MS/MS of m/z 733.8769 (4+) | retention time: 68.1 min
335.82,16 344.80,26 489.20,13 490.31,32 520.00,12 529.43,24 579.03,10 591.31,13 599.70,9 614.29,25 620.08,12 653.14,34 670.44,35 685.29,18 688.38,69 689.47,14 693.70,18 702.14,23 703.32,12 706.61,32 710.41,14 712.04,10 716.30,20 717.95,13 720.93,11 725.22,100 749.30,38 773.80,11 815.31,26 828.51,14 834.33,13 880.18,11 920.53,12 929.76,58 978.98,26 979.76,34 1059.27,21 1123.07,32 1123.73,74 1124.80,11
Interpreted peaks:
y5++: 344.80
y3: 490.31
b8++: 520.00
y4: 591.31
b11++: 685.29
y5: 688.38
y5 isotope: 689.47
b14++: 880.18
b15-H2O++: 920.53
b15++: 929.76
b16++: 978.98
b17++: 1059.27
b18++: 1123.07
Top hit: (tmt)-SHATTVVLC(cam)GNC(cam)QTVVC(cam)QPTGGK(tmt) (prob. 99%)
Chemical formula: C116[13C]8H208N34[15N]2O39S3
Monoisotopic mass: 2931.4771 Da
Share of listed intensity explained: 34%
Cleavages seen: 9 of 22
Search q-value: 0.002
Organism: Paratrimastix pyriformis
Measured neutral mass: 2931.478 Da
Termini: one end was not made by the enzyme
Residues the ladder does not order: S1-L8, C9-N11, C12-T14, G21-K23

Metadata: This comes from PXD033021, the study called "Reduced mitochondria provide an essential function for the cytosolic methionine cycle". The sample derives from Paratrimastix pyriformis. The protease used was trypsin. Fragmentation was carried out by CID, with Orbitrap Fusion as the instrument. MS2 resolution: low (0.5 m/z tolerance).